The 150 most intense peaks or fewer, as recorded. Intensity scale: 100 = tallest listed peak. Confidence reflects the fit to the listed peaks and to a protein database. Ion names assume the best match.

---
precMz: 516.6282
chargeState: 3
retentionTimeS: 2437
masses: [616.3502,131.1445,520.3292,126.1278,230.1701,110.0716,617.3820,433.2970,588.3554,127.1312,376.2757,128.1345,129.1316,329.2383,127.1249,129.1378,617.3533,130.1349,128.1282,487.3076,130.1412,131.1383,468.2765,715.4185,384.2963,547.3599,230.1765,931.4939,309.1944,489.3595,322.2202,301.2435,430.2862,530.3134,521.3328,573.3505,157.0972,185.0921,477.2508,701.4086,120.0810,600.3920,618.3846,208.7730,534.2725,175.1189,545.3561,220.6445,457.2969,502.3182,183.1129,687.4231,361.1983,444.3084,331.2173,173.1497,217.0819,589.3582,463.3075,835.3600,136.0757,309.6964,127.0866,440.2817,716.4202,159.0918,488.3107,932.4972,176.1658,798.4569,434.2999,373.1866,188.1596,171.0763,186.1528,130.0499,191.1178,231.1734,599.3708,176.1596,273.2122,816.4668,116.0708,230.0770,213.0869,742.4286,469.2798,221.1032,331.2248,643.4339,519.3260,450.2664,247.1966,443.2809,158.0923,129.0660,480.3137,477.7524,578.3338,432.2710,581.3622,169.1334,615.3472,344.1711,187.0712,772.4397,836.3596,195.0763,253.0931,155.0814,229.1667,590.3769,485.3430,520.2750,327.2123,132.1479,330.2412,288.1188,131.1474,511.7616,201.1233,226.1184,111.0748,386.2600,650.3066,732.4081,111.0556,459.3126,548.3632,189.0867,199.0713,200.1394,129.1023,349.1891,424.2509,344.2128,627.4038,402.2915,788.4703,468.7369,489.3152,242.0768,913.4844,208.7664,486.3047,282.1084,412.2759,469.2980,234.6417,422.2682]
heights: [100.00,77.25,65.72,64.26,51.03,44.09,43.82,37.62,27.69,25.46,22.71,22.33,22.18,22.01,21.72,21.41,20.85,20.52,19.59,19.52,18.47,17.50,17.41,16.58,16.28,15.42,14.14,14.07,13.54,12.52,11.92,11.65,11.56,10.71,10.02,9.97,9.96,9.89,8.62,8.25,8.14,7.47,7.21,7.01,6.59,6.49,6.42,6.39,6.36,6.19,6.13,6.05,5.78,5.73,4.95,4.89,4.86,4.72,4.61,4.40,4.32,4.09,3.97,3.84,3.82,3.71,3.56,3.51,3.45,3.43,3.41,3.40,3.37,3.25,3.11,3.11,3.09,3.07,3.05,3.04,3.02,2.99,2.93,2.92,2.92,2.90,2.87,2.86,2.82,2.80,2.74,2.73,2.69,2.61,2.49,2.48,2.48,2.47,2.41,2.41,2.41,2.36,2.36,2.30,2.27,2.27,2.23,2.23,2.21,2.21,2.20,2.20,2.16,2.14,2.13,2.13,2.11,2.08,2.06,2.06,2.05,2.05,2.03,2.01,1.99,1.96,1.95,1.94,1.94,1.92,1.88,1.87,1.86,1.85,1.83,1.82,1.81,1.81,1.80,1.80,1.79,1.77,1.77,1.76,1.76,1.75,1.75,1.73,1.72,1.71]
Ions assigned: {"376.2757": "y1 +K[TMT6plex]", "433.2970": "y2 +G", "520.3292": "y3 +S", "617.3820": "y4 +P", "309.1944": "y4 2+", "732.4081": "y5 +D", "329.2383": "b1 +[TMT6plex]-V", "430.2862": "b2 +T", "487.3076": "b3 +G", "616.3502": "b4 +E", "715.4185": "b5 +V", "816.4668": "b6 +T", "931.4939": "b7 +D", "502.3182": "y3-H2O", "599.3708": "y4-H2O", "412.2759": "b2-H2O", "469.2980": "b3-H2O", "798.4569": "b6-H2O", "913.4844": "b7-H2O", "301.2435": "a1", "402.2915": "a2", "459.3126": "a3", "588.3554": "a4", "687.4231": "a5", "788.4703": "a6", "157.0972": "int PS-CO", "183.1129": "int VT-H2O", "185.0921": "int PS", "187.0712": "int GE", "189.0867": "int TD-CO", "199.0713": "int TD-H2O", "201.1233": "int VT", "213.0869": "int DP", "217.0819": "int TD", "288.1188": "int TGE", "230.1701": "intact tag", "126.1278": "reporter", "127.1249": "reporter", "127.1312": "reporter", "128.1282": "reporter", "128.1345": "reporter", "129.1316": "reporter", "129.1378": "reporter", "130.1349": "reporter", "130.1412": "reporter", "131.1383": "reporter", "131.1445": "reporter", "131.1474": "reporter", "132.1479": "reporter 13C", "231.1734": "intact tag 13C", "309.6964": "y4 2+ 13C", "330.2412": "b1 13C", "434.2999": "y2 13C", "488.3107": "b3 13C", "489.3152": "b3 13C2", "521.3328": "y3 13C", "589.3582": "a4 13C", "617.3533": "b4 13C", "618.3846": "y4 13C", "716.4202": "b5 13C", "932.4972": "b7 13C"}
Likeliest peptide: [TMT6plex]-VTGEVTDPSGK[TMT6plex] (very strong, 99%)
Calculated monoisotopic mass: 1546.8608 Da | Explained intensity: 69% | Bond coverage: 10 of 10 | Neutral mass: 1546.863 Da | Order not shown by the fragments: none

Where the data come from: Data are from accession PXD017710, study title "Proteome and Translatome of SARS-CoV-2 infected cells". Organism: Homo sapiens. Recorded for this sample: run type: fraction series; material: cells; fraction: 3. The peptides come from proteins digested with trypsin. The mass spectrometer used was Q Exactive HF, with HCD as the fragmentation method.